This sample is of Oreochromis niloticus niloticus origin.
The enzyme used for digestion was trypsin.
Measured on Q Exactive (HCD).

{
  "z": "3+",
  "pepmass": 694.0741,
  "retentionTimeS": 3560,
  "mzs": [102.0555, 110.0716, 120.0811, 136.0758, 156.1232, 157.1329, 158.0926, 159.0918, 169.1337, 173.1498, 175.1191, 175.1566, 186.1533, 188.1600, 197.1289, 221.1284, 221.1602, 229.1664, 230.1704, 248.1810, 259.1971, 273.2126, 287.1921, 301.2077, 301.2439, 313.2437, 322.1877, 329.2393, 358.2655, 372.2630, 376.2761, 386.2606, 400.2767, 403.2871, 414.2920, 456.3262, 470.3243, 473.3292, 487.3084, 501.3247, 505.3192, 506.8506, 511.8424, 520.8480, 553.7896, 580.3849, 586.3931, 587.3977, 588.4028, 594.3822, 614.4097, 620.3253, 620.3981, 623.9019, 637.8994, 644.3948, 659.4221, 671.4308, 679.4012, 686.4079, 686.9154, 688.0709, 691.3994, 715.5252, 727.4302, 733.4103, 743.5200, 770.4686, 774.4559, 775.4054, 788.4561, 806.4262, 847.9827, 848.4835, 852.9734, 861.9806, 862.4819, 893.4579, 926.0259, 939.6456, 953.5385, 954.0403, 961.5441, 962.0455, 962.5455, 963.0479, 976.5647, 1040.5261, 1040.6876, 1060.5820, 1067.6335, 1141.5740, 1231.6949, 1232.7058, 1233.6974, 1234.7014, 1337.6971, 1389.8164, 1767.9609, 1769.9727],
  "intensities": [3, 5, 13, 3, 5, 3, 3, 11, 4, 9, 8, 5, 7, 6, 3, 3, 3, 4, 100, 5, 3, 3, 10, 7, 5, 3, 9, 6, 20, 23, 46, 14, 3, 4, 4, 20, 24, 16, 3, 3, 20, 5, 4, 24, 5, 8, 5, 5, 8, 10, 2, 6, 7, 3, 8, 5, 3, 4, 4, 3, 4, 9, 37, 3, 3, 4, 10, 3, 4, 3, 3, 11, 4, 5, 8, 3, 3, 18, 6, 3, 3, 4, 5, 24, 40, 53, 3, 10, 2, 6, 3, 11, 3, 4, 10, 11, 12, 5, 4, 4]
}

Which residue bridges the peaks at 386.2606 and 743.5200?
The gap equals 357.2594 and corresponds to lysine (K) with a TMT 6/10/11-plex tag, which has a residue mass of 357.2579.

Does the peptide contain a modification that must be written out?
Yes, as follows: a TMT 6/10/11-plex tag on the N-terminus, a TMT 6/10/11-plex tag on K3 and a TMT 6/10/11-plex tag on K12.

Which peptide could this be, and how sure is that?
[TMT6plex]-GVK[TMT6plex]PVTFSDWEK[TMT6plex]
Estimated probability: 0.99

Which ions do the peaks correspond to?
102.0555 → imm(E)
120.0811 → imm(F)
159.0918 → imm(W)
169.1337 → internal PV-CO
197.1289 → internal PV
230.1704 → intact tag
259.1971 → a(1)
287.1921 → b(1)
358.2655 → a(2)
372.2630 → b(3)^2+
376.2761 → y(1)
386.2606 → b(2)
470.3243 → b(5)^2+
487.3084 → y(2)-H2O
505.3192 → y(2)
511.8424 → b(6)-H2O^2+
520.8480 → b(6)^2+
594.3822 → b(7)^2+
637.8994 → b(8)^2+
686.4079 → b(9)-H2O^2+
686.9154 → b(9)-H2O^2+ iso1
688.0709 → precursor-H2O^3+
691.3994 → y(3)
715.5252 → a(3)
743.5200 → b(3)
788.4561 → b(10)^2+
806.4262 → y(4)
847.9827 → y(10)^2+
848.4835 → y(10)^2+ iso1
852.9734 → b(11)^2+
893.4579 → y(5)
939.6456 → b(5)
1040.5261 → y(6)
1040.6876 → b(6)
1141.5740 → y(7)
1337.6971 → y(9)
1389.8164 → b(9)

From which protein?
NADPH:adrenodoxin oxidoreductase, mitochondrial (FDXR, A0A669EW21), residues 461 to 472.

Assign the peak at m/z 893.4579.
The ion y(5) gives the peak at m/z 893.4579; it corresponds to the last 5 residues (SDWEK), charge 1+.

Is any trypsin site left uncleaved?
None.

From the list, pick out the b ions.
b1, b2, b3, b5, b6, b7, b8, b9, b10 and b11.